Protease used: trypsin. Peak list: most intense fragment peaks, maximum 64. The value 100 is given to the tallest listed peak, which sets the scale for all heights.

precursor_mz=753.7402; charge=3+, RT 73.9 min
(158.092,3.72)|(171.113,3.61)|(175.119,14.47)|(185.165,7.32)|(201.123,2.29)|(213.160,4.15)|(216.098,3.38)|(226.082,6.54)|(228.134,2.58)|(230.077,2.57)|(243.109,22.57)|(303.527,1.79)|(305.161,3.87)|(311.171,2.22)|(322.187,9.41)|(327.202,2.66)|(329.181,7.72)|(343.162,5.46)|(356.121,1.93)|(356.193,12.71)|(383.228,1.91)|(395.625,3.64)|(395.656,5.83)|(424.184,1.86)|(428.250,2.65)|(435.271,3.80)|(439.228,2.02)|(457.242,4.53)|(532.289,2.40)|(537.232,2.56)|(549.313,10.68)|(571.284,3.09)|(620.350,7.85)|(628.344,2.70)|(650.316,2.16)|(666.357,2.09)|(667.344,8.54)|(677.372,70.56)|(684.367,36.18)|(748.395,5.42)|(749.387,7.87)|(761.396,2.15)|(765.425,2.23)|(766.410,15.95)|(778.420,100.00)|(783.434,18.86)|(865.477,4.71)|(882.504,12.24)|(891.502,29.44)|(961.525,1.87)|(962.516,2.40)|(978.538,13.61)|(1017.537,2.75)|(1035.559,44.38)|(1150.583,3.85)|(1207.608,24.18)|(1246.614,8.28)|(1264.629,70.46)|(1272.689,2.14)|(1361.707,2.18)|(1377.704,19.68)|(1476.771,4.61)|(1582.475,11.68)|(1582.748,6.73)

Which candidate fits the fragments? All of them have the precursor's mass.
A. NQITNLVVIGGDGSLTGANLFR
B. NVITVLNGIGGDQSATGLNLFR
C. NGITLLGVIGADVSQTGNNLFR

A. Matching b and y ions: 22 for A, 8 for B and 4 for C.

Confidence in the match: confident, 99%
Identified fragments: {"y7": 778.42, "y6": 677.37, "y13": 1264.63, "y10": 1035.56, "b6": 684.37, "y8": 891.50, "y12": 1207.61, "b2": 243.11, "y14": 1377.70, "b7": 783.43, "b7-NH3": 766.41, "y1": 175.12, "y9": 978.54, "b3": 356.19, "b8": 882.50, "y4": 549.31, "y2": 322.19, "b6-NH3": 667.34, "y13-H2O": 1246.61, "y5": 620.35, "int(ITN)": 329.18, "int(LV-CO)": 185.17, "b2-NH3": 226.08, "int(IGGD)": 343.16, "b8-NH3": 865.48, "y15": 1476.77, "b4": 457.24, "int(LV)": 213.16, "y2-NH3": 305.16, "y11": 1150.58, "y3": 435.27, "y1-NH3": 158.09, "int(IG)": 171.11, "int(TN)": 216.10, "b5": 571.28, "int(NLV)": 327.20, "int(TNLV)": 428.25, "int(NL)": 228.13, "int(GGD)": 230.08, "y4-NH3": 532.29, "int(SL)": 201.12, "b7-H2O": 765.43, "int(ITN-H2O)": 311.17, "y7-NH3": 761.40, "b6-H2O": 666.36, "b4-H2O": 439.23}